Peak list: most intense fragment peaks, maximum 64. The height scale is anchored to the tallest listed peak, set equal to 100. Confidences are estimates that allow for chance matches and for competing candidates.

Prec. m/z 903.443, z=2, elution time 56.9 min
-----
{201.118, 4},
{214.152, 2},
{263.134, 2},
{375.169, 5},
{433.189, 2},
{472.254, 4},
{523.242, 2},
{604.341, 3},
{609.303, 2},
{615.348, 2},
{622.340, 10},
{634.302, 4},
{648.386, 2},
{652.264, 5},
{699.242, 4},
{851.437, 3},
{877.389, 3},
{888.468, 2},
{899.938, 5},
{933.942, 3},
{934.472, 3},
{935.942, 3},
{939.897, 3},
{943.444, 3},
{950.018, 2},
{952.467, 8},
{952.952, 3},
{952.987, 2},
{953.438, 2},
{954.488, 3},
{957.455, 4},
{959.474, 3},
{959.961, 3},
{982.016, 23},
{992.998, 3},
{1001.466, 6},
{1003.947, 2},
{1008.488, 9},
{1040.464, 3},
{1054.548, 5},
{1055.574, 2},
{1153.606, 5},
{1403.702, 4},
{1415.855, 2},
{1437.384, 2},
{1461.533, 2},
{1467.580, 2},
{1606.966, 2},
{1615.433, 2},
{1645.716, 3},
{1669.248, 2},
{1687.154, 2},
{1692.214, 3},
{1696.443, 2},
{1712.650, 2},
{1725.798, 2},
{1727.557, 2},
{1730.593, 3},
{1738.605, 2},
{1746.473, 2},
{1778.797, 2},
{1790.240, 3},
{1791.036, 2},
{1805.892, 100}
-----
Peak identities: y9 (1054.548); y10 (1153.606); y12 (1403.702); parent (1805.892)
Peptide: SSEVSYVTNTDISYLK
Reliability: 60%

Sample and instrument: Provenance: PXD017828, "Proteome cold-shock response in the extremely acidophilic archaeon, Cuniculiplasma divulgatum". The sample was taken from Cuniculiplasma divulgatum. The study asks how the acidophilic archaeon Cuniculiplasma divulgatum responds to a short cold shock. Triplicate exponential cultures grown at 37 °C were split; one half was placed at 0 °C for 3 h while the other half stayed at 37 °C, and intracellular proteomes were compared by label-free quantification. Conditions of this sample: strain: S5 (JCM 30642T); material: cells; medium: modified DSMZ medium 88. Proteolysis: trypsin.